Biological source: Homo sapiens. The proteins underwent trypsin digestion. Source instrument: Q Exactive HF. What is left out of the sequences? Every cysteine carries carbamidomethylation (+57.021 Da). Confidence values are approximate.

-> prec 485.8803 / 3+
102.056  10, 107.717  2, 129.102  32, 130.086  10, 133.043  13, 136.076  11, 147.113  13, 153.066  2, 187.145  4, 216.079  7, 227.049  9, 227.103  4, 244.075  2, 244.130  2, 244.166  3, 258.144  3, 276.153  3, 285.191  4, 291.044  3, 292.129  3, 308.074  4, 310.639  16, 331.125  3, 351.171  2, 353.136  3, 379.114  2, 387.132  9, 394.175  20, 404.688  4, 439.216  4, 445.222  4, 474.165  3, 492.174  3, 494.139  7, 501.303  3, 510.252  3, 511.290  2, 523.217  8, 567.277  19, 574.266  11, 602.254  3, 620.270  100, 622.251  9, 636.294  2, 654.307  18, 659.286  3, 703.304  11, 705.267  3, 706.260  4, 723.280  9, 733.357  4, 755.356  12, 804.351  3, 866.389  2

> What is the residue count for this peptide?
The peptide is 12 residues long.

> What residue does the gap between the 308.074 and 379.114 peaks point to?
Delta = 71.040; match: alanine (A) (residue mass 71.037).

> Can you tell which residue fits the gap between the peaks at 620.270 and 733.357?
The difference is 113.087, which corresponds to leucine or isoleucine (L/I), residue mass 113.084.

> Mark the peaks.
147.113 y(1)
394.175 y(3)
523.217 y(4)
620.270 y(5)
310.639 y(5)++
733.357 y(6)
308.074 b(2)
379.114 b(3)
494.139 b(4)
723.280 b(6)
129.102 y(1)-H2O
130.086 y(1)-NH3
602.254 y(5)-H2O
244.075 b(2)-CH4SO
659.286 b(6)-CH4SO
705.267 b(6)-H2O
706.260 b(6)-NH3
353.136 b(6)-H2O++
133.043 a(1)
227.103 int. PE
244.130 int. DK
387.132 int. PEC
474.165 int. PECS
102.056 Imm-E

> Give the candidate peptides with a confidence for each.
CM[+15.9949]ADKTLPECSK (almost certain)